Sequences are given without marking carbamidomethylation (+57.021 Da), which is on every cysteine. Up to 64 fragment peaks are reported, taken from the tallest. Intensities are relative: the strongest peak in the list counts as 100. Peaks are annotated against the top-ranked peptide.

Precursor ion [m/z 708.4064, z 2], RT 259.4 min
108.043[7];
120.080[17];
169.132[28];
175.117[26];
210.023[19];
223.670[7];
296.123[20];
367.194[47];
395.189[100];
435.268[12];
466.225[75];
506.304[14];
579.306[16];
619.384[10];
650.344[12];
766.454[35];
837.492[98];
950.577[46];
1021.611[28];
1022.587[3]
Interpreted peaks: 175.117 [y1+ +R], 435.268 [y3+ +FI], 506.304 [y4+ +A], 619.384 [y5+ +L], 766.454 [y6+ +F], 837.492 [y7+ +A], 950.577 [y8+ +L], 1021.611 [y9+ +A], 296.123 [b3+ +(pyro)-QSP], 395.189 [b4+ +V], 466.225 [b5+ +A], 579.306 [b6+ +L], 650.344 [b7+ +A], 367.194 [a4+], 120.080 [imm F]
Plausible peptides: {"(pyro)-QSPVALAFLAFIR": "secure, 99%"}
Chemical formula: C69H106N16O16; Mass error: +0.7 ppm; Bond coverage: 9 of 12; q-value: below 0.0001; From protein: Transcriptional regulator, LysR family (PP_5348, Q88C35); Measured neutral mass: 1414.798 Da

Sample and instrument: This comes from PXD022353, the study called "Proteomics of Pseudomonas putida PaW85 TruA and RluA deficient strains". This sample is of Pseudomonas putida KT2440 origin. Conditions of this sample: strain: PaW85 (KT2440 isogenic); material: whole cells; genotype: truA deletion; medium: M9 glucose + casamino acids; time: mid-log phase. Proteolysis was carried out with trypsin. Instrument for these spectra: LTQ Orbitrap XL.